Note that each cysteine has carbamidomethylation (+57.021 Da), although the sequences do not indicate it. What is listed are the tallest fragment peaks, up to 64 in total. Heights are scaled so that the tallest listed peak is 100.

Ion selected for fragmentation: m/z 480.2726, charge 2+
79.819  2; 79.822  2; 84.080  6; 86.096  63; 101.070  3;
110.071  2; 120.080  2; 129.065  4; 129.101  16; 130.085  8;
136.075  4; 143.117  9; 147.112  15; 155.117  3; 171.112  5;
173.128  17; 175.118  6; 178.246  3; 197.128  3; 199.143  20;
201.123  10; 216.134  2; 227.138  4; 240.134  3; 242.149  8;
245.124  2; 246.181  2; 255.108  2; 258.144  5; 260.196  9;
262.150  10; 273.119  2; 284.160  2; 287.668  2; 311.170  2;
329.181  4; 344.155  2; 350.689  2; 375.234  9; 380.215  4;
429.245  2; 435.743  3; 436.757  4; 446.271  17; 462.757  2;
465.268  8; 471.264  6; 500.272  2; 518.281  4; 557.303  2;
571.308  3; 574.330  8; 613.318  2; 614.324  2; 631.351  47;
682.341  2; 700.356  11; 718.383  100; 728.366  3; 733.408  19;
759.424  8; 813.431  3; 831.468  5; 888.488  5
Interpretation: no reliable match
Observed mass: 958.531 Da

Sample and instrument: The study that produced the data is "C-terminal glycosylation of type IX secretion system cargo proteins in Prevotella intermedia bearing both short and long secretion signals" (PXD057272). The sample under study is from Prevotella intermedia ATCC 25611 = DSM 20706. Protease: trypsin. Acquisition: HCD on Orbitrap Fusion Lumos.